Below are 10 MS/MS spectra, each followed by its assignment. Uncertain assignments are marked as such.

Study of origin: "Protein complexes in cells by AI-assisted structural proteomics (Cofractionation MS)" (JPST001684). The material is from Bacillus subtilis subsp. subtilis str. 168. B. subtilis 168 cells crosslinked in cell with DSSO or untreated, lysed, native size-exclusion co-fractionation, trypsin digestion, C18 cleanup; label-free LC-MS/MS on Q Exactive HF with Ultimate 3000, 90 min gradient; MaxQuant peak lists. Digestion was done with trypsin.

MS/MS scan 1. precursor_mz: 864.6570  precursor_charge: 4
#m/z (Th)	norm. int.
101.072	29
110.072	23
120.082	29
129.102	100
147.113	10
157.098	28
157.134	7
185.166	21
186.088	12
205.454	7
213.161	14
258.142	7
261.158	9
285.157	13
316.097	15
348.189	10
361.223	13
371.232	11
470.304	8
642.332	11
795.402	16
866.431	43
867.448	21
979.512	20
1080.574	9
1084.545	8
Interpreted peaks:
  147.113 y1
  261.158 y2
  348.189 y3
  642.332 y5
  157.098 b2
  285.157 b3
  129.102 a2
  186.088 internal-QG
  101.072 Imm-Q
  110.072 Imm-H
  120.082 Imm-F
Likeliest peptide: GVQGM[+15.9949]GTNEDDFVEHLISTSTHDTILFFSNK
Posterior probability: 0.60

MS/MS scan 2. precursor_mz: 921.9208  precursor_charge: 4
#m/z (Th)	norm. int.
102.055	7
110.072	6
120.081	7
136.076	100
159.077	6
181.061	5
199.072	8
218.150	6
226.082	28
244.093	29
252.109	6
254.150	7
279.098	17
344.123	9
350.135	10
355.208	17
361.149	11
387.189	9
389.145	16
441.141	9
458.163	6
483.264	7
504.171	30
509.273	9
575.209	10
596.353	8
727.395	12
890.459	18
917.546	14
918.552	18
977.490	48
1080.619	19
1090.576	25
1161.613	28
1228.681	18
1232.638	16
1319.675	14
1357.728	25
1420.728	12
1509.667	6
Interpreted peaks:
  218.150 y2
  355.208 y3
  483.264 y4
  596.353 y5
  727.395 y6
  890.459 y7
  977.490 y8
  1090.576 y9
  1161.613 y10
  1232.638 y11
  1319.675 y12
  1420.728 y13
  244.093 b2
  226.082 b2-18
  389.145 b3-18
  504.171 b4-18
  575.209 b5-18
  102.055 a1
  159.077 internal-GT
  279.098 internal-YD
  350.135 internal-YDA
  110.072 Imm-H
  120.081 Imm-F
  136.076 Imm-Y
Likeliest peptide: ENYDAYDGFVITHGTDTMAYTSAALSYMLQHAK
Posterior probability: 0.90

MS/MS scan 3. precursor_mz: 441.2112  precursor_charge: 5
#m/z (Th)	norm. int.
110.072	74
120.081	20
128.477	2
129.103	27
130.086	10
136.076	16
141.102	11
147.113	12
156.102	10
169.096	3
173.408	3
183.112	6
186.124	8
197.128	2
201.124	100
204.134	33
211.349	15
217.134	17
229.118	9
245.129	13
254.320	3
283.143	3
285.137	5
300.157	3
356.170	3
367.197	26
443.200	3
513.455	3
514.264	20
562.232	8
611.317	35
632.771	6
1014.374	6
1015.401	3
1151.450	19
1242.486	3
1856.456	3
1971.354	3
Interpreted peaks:
  147.113 y1
  204.134 y2
  367.197 y3
  514.264 y4
  611.317 y5
  229.118 b2
  300.157 b3
  129.103 y1-18
  130.086 y1-17
  186.124 y2-18
  201.124 a2
  197.128 internal-VP
  217.134 internal-PF-28
  245.129 internal-PF
  285.137 internal-FH
  356.170 internal-AFH
  110.072 Imm-H
  120.081 Imm-F
  136.076 Imm-Y
Likeliest peptide: DIAFHSMC[+71.0371]EHHLVPFYGK
Posterior probability: 0.90

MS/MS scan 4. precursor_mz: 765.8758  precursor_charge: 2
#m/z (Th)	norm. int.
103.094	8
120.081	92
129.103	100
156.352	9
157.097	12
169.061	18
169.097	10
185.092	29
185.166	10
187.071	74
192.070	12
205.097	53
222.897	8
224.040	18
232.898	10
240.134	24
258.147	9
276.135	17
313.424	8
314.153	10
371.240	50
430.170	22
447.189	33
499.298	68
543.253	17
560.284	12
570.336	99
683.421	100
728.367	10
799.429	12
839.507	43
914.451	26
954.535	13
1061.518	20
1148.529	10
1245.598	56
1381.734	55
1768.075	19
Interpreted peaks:
  371.240 y3
  799.429 y7
  914.451 y8
  1061.518 y9
  1245.598 y11
  187.071 b2
  169.061 b2-18
  258.147 a3
  120.081 Imm-F
Likeliest peptide: EGVPSFDAIEDPVR
Posterior probability: 0.90

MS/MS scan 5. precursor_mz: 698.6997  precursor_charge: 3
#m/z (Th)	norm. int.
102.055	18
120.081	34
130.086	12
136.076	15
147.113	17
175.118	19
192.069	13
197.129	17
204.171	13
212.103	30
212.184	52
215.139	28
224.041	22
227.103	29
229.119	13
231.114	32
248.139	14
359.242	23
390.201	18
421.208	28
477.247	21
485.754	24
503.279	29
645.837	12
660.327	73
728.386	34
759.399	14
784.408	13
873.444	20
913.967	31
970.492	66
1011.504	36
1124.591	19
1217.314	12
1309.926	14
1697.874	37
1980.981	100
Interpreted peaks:
  175.118 y1
  359.242 y3
  660.327 y6
  759.399 y7
  873.444 y8
  970.492 y9
  485.754 y9^2+
  728.386 y13^2+
  1697.874 y15
  913.967 y16^2+
  1980.981 y18
  1011.504 b9
  1124.591 b10
  477.247 y9-17^2+
  197.129 internal-IT-18
  212.103 internal-PN
  215.139 internal-IT
  227.103 internal-PE
  229.119 internal-DI
  102.055 Imm-E
Likeliest peptide: LGPEEITRDIPNVGEDALR
Posterior probability: 0.99

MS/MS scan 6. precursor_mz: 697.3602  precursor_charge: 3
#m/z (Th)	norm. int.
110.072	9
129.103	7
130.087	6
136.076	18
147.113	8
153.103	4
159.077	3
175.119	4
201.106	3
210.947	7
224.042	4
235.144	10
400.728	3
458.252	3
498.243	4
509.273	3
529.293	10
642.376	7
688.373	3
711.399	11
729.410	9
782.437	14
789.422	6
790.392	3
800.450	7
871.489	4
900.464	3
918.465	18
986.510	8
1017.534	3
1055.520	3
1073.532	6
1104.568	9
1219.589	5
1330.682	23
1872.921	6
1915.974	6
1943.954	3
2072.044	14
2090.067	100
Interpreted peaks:
  147.113 y1
  688.373 y6
  789.422 y7
  918.465 y8
  1017.534 y9
  509.273 y9^2+
  1104.568 y10
  1219.589 y11
  458.252 b4
  529.293 b5
  642.376 b6
  729.410 b7
  800.450 b8
  400.728 b8^2+
  871.489 b9
  986.510 b10
  1073.532 b11
  1872.921 b18
  1943.954 b19
  129.103 y1-18
  130.087 y1-17
  900.464 y8-18
  1915.974 y19-18
  711.399 b7-18
  782.437 b8-18
  1055.520 b11-18
  2090.067 precursor
  159.077 internal-SA
Likeliest peptide: RMAVALSAADSVETARENAK
Posterior probability: 0.99

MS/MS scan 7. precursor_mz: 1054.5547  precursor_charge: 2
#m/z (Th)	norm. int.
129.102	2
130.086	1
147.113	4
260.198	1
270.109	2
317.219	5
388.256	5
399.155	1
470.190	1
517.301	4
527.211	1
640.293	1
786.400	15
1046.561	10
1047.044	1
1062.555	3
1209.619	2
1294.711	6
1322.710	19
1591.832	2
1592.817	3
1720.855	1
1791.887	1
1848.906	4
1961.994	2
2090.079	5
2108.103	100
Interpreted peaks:
  147.113 y1
  260.198 y2
  317.219 y3
  388.256 y4
  517.301 y5
  786.400 y8
  1062.555 y10
  1046.561 b9
  1209.619 b10
  1322.710 b11
  1591.832 b14
  1720.855 b15
  1791.887 b16
  1848.906 b17
  1961.994 b18
  129.102 y1-18
  130.086 y1-17
  1294.711 a11
  2108.103 precursor
  270.109 internal-PGD
  470.190 internal-PGDEA
  527.211 internal-PGDEAG
Likeliest peptide: RGFKVETLDYLPGDEAGIK
Posterior probability: 0.90

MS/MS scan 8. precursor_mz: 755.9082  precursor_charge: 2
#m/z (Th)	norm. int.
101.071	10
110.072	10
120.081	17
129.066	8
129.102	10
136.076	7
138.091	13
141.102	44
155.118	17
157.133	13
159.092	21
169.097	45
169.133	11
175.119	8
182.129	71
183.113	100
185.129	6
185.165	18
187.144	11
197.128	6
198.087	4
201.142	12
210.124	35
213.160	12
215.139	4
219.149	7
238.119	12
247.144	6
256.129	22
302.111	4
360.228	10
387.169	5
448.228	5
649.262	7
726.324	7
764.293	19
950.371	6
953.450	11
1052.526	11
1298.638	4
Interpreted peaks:
  175.119 y1
  448.228 y3
  726.324 y5
  953.450 y7
  1052.526 y8
  1298.638 y10
  213.160 b2
  360.228 b3
  185.165 a2
  120.081 Imm-F
  136.076 Imm-Y
Likeliest peptide: LVFVVNIYDC[+71.0371]VR
Posterior probability: 0.90

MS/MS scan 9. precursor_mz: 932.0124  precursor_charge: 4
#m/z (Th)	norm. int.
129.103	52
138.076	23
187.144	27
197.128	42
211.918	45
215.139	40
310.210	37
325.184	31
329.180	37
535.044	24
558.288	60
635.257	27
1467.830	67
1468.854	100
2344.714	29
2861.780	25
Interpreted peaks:
  558.288 y5
  329.180 y6^2+
  1467.830 y13
  215.139 b2
  635.257 b5
  129.103 y1-18
  197.128 b2-18
  187.144 a2
  310.210 internal-PVI
Likeliest peptide: ITDC[+71.0371]MITKPGGITLTEATAIGVPVILYKPVPGQEK
Posterior probability: 0.60

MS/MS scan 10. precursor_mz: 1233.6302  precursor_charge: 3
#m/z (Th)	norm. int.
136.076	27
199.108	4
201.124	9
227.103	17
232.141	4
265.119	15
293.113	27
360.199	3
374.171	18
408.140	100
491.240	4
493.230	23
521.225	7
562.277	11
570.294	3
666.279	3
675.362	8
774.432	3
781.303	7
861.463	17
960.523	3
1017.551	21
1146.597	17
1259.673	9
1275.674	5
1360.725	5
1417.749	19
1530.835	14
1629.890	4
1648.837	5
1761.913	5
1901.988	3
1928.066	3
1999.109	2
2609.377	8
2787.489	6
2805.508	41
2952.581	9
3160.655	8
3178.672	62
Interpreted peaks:
  232.141 y2
  360.199 y3
  491.240 y4
  562.277 y5
  675.362 y6
  774.432 y7
  861.463 y8
  960.523 y9
  1017.551 y10
  1146.597 y11
  1259.673 y12
  1360.725 y13
  1417.749 y14
  1530.835 y15
  1629.890 y16
  1928.066 y19
  1999.109 y20
  2609.377 y26
  2805.508 y28
  2952.581 y29
  3178.672 y31
  293.113 b2
  408.140 b3
  521.225 b4
  2787.489 y28-18
  3160.655 y31-18
  265.119 a2
  493.230 a4
  199.108 internal-PE-28
  201.124 internal-TV
  227.103 internal-PE
  374.171 internal-PEF
  570.294 internal-PEFPV
  136.076 Imm-Y
Likeliest peptide: YEDIPEFPVSTVEGHAGQLVLGTLEGVSVIAMQGR
Posterior probability: 0.99